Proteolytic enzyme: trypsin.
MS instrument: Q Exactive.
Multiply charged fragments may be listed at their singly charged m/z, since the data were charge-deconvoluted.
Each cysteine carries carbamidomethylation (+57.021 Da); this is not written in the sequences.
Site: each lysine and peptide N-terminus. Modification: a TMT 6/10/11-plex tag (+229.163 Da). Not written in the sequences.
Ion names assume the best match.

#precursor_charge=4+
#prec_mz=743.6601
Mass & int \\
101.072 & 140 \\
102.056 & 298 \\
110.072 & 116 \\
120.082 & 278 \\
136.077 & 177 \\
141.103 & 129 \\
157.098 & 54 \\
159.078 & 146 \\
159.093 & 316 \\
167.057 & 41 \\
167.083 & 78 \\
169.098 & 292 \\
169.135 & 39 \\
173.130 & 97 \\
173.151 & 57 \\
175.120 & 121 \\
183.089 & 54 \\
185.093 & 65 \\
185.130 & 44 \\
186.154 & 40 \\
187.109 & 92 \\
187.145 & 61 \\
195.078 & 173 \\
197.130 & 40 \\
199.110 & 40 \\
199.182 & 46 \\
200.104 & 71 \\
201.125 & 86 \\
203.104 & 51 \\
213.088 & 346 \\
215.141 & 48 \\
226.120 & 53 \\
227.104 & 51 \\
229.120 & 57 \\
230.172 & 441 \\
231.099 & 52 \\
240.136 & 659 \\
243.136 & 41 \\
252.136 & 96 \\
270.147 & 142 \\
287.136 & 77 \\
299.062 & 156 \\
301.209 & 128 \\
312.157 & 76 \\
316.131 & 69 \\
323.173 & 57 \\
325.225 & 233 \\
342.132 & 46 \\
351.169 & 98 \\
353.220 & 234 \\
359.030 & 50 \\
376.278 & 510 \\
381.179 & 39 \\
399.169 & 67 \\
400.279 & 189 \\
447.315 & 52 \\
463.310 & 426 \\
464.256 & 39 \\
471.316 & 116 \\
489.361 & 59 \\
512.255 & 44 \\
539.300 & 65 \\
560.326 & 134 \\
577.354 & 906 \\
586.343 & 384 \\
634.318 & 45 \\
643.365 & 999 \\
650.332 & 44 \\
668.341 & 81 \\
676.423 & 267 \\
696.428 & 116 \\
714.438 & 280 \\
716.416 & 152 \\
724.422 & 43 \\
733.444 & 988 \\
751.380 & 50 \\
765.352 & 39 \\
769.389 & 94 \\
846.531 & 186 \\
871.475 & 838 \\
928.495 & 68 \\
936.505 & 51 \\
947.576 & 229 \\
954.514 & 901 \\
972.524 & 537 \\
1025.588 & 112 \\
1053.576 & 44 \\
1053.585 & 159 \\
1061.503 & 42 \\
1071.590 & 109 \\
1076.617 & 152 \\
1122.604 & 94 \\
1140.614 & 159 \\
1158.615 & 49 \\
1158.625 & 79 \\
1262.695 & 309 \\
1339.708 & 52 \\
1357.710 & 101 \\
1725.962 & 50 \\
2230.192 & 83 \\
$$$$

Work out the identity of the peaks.
- y1+ +K, 376.278
- y2+ +S, 463.310
- y3+ +N, 577.354
- y4+ +V, 676.423
- y5+ +G, 733.444
- y6+ +L, 846.531
- y7+ +T, 947.576
- y8+ +E, 1076.617
- y9+ +W, 1262.695
- y19+, 2230.192
- b1+ +A, 301.209
- b2+ +V, 400.279
- b3+ +A, 471.316
- b4+ +D, 586.343
- b5+ +G, 643.365
- b7+ +VE, 871.475
- b8+ +T, 972.524
- b9+ +V, 1071.590
- b10+ +S, 1158.625
- b12+ +AQ, 1357.710
- y3-NH3+, 560.326
- y5-NH3+, 716.416
- y14-NH3+, 1725.962
- b6-H2O+, 724.422
- b8-H2O+, 954.514
- b9-H2O+, 1053.576
- b10-H2O+, 1140.614
- b12-H2O+, 1339.708
- internal PA-CO, 141.103
- internal GV, 157.098
- internal SA, 159.078
- internal PA, 169.098
- internal TV-CO, 173.130
- internal AI, 185.130
- internal VS, 187.109
- internal TL-CO, 187.145
- internal TL-H2O, 197.130
- internal AQ, 200.104
- internal TV, 201.125
- internal ET-CO, 203.104
- internal ET-H2O, 213.088
- internal TL, 215.141
- internal QP, 226.120
- internal VE, 229.120
- internal ET, 231.099
- internal PAA, 240.136
- internal SAQ, 287.136
- internal WE, 316.131
- internal PAAI, 353.220
- internal PAAIW, 539.300
- internal PAAIWE, 668.341
- Q immonium, 101.072
- E immonium, 102.056
- W immonium, 159.093
- intact tag, 230.172

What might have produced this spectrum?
{"AVADGVETVSAQPAAIWETLGVNSK": 0.99}

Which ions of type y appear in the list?
y1, y2, y3, y4, y5, y6, y7, y8, y9 and y19.

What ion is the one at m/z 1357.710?
m/z 1357.710 corresponds to b12+, i.e. the first 12 residues (AVADGVETVSAQ), charge 1+.

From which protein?
Bifunctional protein GlmU (glmU, Q0KF07), residues 201 to 225.